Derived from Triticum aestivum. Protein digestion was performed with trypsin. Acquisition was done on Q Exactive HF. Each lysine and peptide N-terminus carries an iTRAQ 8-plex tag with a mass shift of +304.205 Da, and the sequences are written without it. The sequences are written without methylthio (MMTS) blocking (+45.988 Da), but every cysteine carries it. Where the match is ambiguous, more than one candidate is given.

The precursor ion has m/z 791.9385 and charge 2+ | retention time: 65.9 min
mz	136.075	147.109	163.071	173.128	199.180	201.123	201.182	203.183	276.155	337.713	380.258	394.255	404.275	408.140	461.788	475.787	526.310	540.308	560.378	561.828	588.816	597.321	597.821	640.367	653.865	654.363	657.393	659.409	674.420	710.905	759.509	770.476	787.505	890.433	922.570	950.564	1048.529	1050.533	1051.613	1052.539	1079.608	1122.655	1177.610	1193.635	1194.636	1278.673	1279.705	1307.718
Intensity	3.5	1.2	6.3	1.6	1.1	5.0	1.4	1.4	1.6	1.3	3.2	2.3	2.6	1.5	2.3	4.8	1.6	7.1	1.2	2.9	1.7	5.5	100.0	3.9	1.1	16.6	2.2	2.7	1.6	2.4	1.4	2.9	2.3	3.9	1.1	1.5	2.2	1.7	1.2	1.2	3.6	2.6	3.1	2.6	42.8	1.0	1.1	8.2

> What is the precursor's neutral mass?
The calculation (m/z − 1.00728) × 2 returns 1581.862 Da.

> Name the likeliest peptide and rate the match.
VRNIYEDIISG
Posterior probability: 0.99
Alternatives: none close

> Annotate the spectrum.
Y immonium 136.075
y2 163.071
int IS-CO 173.128
int IS 201.123
y3 276.155
b1 404.275
int YED 408.140
b5++ 475.787
b6++ 540.308
b2 560.378
b7-H2O++ 588.816
b7++ 597.821
b8++ 654.363
b3-NH3 657.393
b3 674.420
b9++ 710.905
a4 759.509
b4-NH3 770.476
b4 787.505
a5 922.570
b5 950.564
a6 1051.613
b6 1079.608
b7-NH3 1177.610
b7 1194.636
b8 1307.718